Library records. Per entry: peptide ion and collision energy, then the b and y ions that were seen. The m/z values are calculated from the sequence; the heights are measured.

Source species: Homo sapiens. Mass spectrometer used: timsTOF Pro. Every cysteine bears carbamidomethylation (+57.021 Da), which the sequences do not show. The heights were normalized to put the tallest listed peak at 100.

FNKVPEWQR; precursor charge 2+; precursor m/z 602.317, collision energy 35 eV
390.214 / 27% (b3)
489.257 / 20% (y3)
489.282 / 33% (b4)
618.299 / 31% (y4)
715.352 / 100% (y5)
715.377 / 10% (b6)
814.421 / 31% (y6)
942.516 / 21% (y7)

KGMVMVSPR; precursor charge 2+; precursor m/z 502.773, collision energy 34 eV
272.172 / 62% (y2)
317.164 / 63% (b3)
458.272 / 97% (y4)
547.273 / 74% (b5)
589.313 / 93% (y5)
688.381 / 100% (y6)
819.422 / 63% (y7)
876.443 / 67% (y8)

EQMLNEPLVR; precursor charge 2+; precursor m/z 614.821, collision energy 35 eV
484.324 / 100% (y4)
613.367 / 46% (y5)
616.276 / 83% (b5)
727.410 / 78% (y6)
840.494 / 64% (y7)
971.534 / 86% (y8)

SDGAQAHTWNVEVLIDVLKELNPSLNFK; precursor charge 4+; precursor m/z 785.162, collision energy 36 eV
331.125 / 61% (b4)
353.200 / 93% (y6^2)
534.728 / 100% (b10^2)
595.332 / 70% (y10^2)
698.318 / 62% (b13^2)
701.409 / 66% (y12^2)
705.393 / 18% (y6)
758.922 / 93% (y13^2)
815.464 / 58% (y14^2)
872.006 / 64% (y15^2)
921.540 / 79% (y16^2)
932.520 / 7% (y8)
954.406 / 73% (b9)
1061.563 / 50% (y9)
1296.560 / 48% (b12)
1302.742 / 50% (y11)

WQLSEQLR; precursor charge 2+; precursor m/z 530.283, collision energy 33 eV
288.203 / 30% (y2)
416.262 / 51% (y3)
515.261 / 20% (b4)
545.304 / 24% (y4)
632.336 / 64% (y5)
745.420 / 100% (y6)
873.479 / 24% (y7)

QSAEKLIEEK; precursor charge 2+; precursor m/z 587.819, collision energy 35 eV
276.155 / 100% (y2)
405.198 / 93% (y3)
416.178 / 55% (b4)
518.282 / 63% (y4)
631.366 / 53% (y5)
657.357 / 74% (b6)
759.461 / 64% (y6)
770.441 / 29% (b7)
888.504 / 30% (y7)
899.483 / 54% (b8)
959.541 / 75% (y8)

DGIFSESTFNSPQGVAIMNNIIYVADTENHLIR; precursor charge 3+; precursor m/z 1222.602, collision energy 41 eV
534.775 / 100% (y9^2)
584.309 / 69% (y10^2)
649.283 / 53% (b6)
837.362 / 21% (b8)
958.488 / 71% (y16^2)
984.431 / 38% (b9)
1050.549 / 64% (y18^2)
1100.083 / 21% (y19^2)
1167.612 / 76% (y10)
1185.506 / 27% (b11)
1241.150 / 35% (y22^2)
1284.666 / 31% (y23^2)

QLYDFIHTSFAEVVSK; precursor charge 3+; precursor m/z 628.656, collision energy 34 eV
333.213 / 51% (y3)
432.282 / 67% (y4)
552.788 / 10% (y10^2)
682.864 / 69% (y12^2)
740.378 / 77% (y13^2)
779.430 / 19% (y7)
821.909 / 100% (y14^2)
866.462 / 74% (y8)
967.509 / 31% (y9)
1104.568 / 44% (y10)

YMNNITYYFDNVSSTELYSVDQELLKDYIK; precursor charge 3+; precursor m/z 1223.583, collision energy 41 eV
409.154 / 100% (b3)
636.281 / 93% (b5)
737.329 / 36% (b6)
863.967 / 51% (y14^2)
892.550 / 6% (y7)
900.392 / 48% (b7)
979.012 / 69% (y16^2)
1063.455 / 47% (b8)
1385.179 / 34% (y23^2)
1517.234 / 41% (y25^2)

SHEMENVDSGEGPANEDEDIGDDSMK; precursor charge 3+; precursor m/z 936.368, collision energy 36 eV
365.185 / 66% (y3)
543.711 / 60% (b10^2)
595.239 / 63% (y5)
614.224 / 94% (b5)
652.261 / 60% (y6)
720.788 / 56% (b14^2)
728.267 / 52% (b6)
765.345 / 67% (y7)
768.312 / 52% (y14^2)
796.823 / 7% (y15^2)
827.335 / 60% (b7)
880.372 / 7% (y8)
899.845 / 69% (b17^2)
933.371 / 56% (y18^2)
990.884 / 100% (y19^2)
1021.879 / 70% (b19^2)
1029.394 / 47% (b9)
1040.418 / 52% (y20^2)
1086.416 / 52% (b10)
1097.440 / 59% (y21^2)
1124.441 / 26% (y10)
1215.458 / 15% (b11)
1272.480 / 14% (b12)
1367.527 / 61% (y12)
1369.532 / 51% (b13)

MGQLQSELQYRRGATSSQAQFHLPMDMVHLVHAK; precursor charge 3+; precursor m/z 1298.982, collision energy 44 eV
809.910 / 82% (b14^2)
1001.511 / 73% (y17^2)
1045.027 / 98% (y18^2)
1088.543 / 18% (y19^2)
1111.043 / 89% (b20^2)
1139.067 / 94% (y20^2)
1674.861 / 100% (y14)

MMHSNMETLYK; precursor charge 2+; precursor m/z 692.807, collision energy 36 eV
263.088 / 73% (b2)
310.176 / 77% (y2)
400.147 / 75% (b3)
487.179 / 50% (b4)
524.308 / 57% (y4)
601.222 / 100% (b5)
653.350 / 73% (y5)
732.263 / 25% (b6)
784.391 / 58% (y6)
861.305 / 23% (b7)
898.434 / 32% (y7)
962.353 / 40% (b8)
985.466 / 83% (y8)
1075.437 / 40% (b9)
1238.500 / 33% (b10)

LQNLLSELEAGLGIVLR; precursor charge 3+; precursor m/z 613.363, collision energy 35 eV
557.377 / 22% (y5)
798.436 / 61% (b7)
798.520 / 100% (y8)
927.562 / 41% (y9)
1040.562 / 53% (b9)